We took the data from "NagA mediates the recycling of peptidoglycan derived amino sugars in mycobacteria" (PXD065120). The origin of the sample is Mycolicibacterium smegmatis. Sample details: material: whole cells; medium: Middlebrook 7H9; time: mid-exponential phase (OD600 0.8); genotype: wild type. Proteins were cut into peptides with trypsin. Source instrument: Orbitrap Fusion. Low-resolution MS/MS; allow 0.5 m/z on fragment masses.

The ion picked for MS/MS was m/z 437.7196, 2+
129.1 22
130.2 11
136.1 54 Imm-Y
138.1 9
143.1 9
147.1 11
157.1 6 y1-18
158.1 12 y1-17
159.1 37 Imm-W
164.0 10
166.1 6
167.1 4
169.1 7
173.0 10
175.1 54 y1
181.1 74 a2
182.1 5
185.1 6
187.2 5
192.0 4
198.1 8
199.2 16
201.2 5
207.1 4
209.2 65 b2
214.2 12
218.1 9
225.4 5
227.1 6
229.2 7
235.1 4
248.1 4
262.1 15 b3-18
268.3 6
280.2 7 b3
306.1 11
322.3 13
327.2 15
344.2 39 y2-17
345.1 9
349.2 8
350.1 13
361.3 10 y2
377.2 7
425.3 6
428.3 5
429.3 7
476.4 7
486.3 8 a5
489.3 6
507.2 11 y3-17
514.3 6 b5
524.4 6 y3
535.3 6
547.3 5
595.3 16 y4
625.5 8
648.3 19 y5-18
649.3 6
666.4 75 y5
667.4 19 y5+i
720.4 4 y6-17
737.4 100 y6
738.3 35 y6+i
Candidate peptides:
1. HAAAYWR	very high
Molecular formula: C41H55N13O9; Monoisotopic mass: 873.4246 Da; Mass error: +0.1 ppm; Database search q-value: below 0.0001; Species: Mycolicibacterium smegmatis; Neutral mass: 873.425 Da